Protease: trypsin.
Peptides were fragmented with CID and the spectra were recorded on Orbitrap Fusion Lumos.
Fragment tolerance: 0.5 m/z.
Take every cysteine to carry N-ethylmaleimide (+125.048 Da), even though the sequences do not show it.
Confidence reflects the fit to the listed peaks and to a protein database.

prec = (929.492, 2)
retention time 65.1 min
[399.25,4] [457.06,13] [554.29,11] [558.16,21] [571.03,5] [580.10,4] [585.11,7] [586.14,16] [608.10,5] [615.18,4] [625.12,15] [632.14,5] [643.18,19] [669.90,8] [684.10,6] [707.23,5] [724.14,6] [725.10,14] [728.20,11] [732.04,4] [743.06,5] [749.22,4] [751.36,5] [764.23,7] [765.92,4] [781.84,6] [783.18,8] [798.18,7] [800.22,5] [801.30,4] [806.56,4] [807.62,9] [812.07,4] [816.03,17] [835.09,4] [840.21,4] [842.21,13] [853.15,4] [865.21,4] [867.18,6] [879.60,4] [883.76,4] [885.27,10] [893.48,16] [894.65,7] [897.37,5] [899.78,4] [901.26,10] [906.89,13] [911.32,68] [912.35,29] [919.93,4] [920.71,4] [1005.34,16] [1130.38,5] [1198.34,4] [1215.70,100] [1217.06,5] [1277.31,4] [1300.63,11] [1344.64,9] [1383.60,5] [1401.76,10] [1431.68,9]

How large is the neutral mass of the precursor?
With 1.00728 as the proton mass, (m/z − 1.00728) × 2 = 1856.969 Da.

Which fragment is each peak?
* 457.06 = y(4)
* 558.16 = y(5) +T
* 728.20 = y(7) +GI
* 842.21 = y(8) +N
* 1005.34 = y(9) +Y
* 1215.70 = y(11) +PI
* 1344.64 = y(12) +E
* 1431.68 = y(13) +S
* 643.18 = b(6)
* 853.15 = b(8) +PI
* 1130.38 = b(10) +YN
* 1300.63 = b(12) +GI
* 1401.76 = b(13) +T
* 625.12 = b(6)-H2O
* 1383.60 = b(13)-H2O
* 399.25 = a(4)
* 615.18 = a(6)

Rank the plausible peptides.
LIEASEPIYNGITGPQR, probability 99%

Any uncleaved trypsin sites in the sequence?
No site was missed.

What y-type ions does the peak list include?
y4, y5, y7, y8, y9, y11, y12 and y13.

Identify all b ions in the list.
b6, b8, b10, b12 and b13.